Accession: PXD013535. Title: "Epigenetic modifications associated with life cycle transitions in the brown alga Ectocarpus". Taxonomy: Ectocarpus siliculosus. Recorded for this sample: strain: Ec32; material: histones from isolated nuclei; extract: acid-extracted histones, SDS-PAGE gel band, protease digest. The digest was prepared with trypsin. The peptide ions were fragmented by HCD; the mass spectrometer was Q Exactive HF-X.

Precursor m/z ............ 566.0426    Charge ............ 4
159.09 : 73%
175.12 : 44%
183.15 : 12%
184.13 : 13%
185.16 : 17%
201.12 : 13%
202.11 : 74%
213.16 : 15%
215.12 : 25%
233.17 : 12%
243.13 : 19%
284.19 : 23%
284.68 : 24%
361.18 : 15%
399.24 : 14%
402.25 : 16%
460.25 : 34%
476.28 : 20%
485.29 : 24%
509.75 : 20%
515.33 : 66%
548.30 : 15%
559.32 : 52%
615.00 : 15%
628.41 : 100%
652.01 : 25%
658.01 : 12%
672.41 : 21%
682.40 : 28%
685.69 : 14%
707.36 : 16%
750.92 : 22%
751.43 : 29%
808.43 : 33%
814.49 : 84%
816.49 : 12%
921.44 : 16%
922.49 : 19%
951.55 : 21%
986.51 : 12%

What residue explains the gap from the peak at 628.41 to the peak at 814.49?
The residue matching the gap of 186.08 is tryptophan (W), residue mass 186.08.

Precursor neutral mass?
Using (m/z − 1.00728) × 4, the mass is 2260.141 Da.

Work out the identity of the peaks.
[(175.12, "y1"), (402.25, "y3"), (515.33, "y4"), (628.41, "y5"), (814.49, "y6"), (951.55, "y7"), (476.28, "y7++"), (682.40, "y11++"), (750.92, "y12++"), (808.43, "y13++"), (615.00, "y15+++"), (658.01, "y16+++"), (399.24, "y6-NH3++"), (243.13, "LE internal"), (159.09, "imm. W"), (751.43, "y12++ iso1")]

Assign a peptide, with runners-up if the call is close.
AAM(ox)ENIDHGLLEHWLLNIR - confident

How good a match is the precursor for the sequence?
The calculated m/z equals 566.0428; accordingly, the error equals -0.4 ppm.

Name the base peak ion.
That peak, m/z 628.41, is y5: the last 5 residues (LLNIR), charge 1+.